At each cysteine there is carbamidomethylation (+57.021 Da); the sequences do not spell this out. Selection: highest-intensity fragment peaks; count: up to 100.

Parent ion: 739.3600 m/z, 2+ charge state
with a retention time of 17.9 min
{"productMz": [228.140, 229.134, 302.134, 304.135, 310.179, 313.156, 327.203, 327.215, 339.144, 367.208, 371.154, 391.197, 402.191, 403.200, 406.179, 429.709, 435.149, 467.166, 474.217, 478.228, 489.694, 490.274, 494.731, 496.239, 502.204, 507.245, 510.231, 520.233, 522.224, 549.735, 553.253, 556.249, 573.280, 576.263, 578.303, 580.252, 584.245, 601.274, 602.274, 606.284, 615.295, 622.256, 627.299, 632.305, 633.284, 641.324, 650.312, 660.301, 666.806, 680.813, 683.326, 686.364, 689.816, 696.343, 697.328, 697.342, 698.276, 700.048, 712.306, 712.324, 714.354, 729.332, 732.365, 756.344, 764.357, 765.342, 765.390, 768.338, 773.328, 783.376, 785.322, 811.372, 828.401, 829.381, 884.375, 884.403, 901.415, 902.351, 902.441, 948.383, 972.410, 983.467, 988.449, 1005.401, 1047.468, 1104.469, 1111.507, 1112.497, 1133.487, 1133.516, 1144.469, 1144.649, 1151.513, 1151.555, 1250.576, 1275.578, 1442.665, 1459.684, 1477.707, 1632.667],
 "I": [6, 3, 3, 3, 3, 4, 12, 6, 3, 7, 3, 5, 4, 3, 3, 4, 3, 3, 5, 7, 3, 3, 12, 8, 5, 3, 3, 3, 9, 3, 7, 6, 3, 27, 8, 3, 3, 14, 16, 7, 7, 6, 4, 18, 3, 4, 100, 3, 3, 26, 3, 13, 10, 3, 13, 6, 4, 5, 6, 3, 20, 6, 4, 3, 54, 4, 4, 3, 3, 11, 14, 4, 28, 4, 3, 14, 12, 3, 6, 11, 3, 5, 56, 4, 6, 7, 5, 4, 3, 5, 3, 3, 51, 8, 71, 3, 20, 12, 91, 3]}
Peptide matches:
1) VQVYSHNPGEYGK, probability 99%
Modifications: none | Elemental formula: C66H96N18O21 | Matched intensity: 66% | Backbone bonds with an ion: 10 of 12 | Source protein: Beta-2-microglobulin (LOC116042080, A0A8C9ZE69) | Location: 26-38 | Neutral mass: 1476.705 Da | Stretches of unproven order: Y11-K13
Peaks accounted for: 496.24 = y4; 553.25 = y5; 650.31 = y6; 764.36 = y7; 901.42 = y8; 988.45 = y9; 494.73 = y9++; 1151.51 = y10; 576.26 = y10++; 1250.58 = y11; 689.82 = y12++; 327.20 = b3; 490.27 = b4; 714.35 = b6; 828.40 = b7; 1111.51 = b10; 478.23 = y4-H2O; 632.31 = y6-H2O; 633.28 = y6-NH3; 884.40 = y8-NH3; 1133.49 = y10-H2O; 680.81 = y12-H2O++; 310.18 = b3-NH3; 696.34 = b6-H2O; 697.33 = b6-NH3; 811.37 = b7-NH3; 686.36 = a6; 1477.71 = prec; 339.14 = int SHN; 391.20 = int QVY; 502.20 = int YSHN

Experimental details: The protein sample was treated with trypsin for digestion. The mass spectrometer used for acquisition was timsTOF Pro.